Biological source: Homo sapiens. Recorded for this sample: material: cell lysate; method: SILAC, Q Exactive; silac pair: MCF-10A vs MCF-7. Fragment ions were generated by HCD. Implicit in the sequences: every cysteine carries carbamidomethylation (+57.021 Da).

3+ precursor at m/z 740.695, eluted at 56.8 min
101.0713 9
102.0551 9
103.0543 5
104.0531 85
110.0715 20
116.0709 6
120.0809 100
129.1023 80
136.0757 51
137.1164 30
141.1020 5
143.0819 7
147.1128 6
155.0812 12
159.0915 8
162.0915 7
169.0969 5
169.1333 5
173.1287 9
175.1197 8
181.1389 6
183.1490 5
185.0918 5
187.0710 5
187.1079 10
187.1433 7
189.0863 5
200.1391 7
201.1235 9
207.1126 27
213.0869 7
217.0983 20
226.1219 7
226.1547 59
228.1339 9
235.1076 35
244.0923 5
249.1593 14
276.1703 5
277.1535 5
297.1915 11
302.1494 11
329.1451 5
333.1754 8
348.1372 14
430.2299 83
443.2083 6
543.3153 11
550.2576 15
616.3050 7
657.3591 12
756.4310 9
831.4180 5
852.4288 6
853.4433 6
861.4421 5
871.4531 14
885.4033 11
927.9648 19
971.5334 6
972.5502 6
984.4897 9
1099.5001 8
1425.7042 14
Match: FSMPGFKGEGPDVDVNLPKAD (high)
PTMs: none
Share of listed intensity explained: 59%
Protein: Neuroblast differentiation-associated protein AHNAK (AHNAK, Q09666)
Residues whose order the peaks leave open: F1-S2, P4-V13, K19-D21
Ion assignments:
- imm(E), 102.0551
- imm(M), 104.0531
- imm(F), 120.0809
- internal-PG, 155.0812
- internal-PD-CO, 185.0918
- y_2-H2O, 187.0710
- internal-KA, 200.1391
- a_2, 207.1126
- internal-PD, 213.0869
- b_2-H2O, 217.0983
- internal-PK, 226.1547
- internal-NL, 228.1339
- b_2, 235.1076
- internal-GEG, 244.0923
- internal-FK, 276.1703
- internal-PKA, 297.1915
- internal-PGF, 302.1494
- internal-DVN, 329.1451
- y_3, 333.1754
- b_3-H2O, 348.1372
- y_4, 430.2299
- y_5, 543.3153
- y_6, 657.3591
- y_7, 756.4310
- y_8-H2O, 853.4433
- y_8, 871.4531
- y_18(2+), 927.9648
- y_19-H2O(2+), 984.4897